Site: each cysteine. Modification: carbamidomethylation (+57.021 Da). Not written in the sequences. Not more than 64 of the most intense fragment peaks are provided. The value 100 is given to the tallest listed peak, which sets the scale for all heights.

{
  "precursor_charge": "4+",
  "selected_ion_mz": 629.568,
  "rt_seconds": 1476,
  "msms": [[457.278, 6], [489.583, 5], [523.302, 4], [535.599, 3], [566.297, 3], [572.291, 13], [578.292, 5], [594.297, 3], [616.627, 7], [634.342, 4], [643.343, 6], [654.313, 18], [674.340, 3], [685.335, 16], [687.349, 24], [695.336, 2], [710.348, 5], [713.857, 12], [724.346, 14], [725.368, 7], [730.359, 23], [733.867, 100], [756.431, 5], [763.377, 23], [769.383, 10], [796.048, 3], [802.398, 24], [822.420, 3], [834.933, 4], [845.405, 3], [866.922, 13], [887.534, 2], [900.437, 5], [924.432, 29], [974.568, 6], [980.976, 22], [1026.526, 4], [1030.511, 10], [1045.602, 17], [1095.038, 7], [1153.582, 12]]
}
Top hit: LNVEVIDEHPPESRPESSPVER (very strong, 99%)
PTMs: none | Chemical formula: C107H171N31O39 | Calculated monoisotopic mass: 2514.2350 Da | Bond coverage: 13 of 21 | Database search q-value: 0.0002 | Measured neutral mass: 2514.243 Da | Order not shown by the fragments: L1-N2, P11-E12, P15-E16, S17-R22
Peak assignments: y6 (674.340) | y8 (900.437) | y10(2+) (572.291) | y12(2+) (685.335) | y13(2+) (733.867) | y13(3+) (489.583) | y14(2+) (802.398) | y15(2+) (866.922) | y16(2+) (924.432) | y16(3+) (616.627) | y17(2+) (980.976) | y17(3+) (654.313) | y18(2+) (1030.511) | y18(3+) (687.349) | y19(2+) (1095.038) | y20(3+) (763.377) | b13(2+) (730.359)

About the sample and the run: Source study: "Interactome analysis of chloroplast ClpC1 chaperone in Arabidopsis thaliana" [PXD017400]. The sample was sourced from Arabidopsis thaliana. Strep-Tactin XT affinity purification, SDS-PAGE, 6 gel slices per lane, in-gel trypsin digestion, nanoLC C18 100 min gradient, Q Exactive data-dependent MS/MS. Experimental condition: material: rosette leaf, StrepTactin affinity eluate. Cleavage enzyme: trypsin. Recorded on Q Exactive.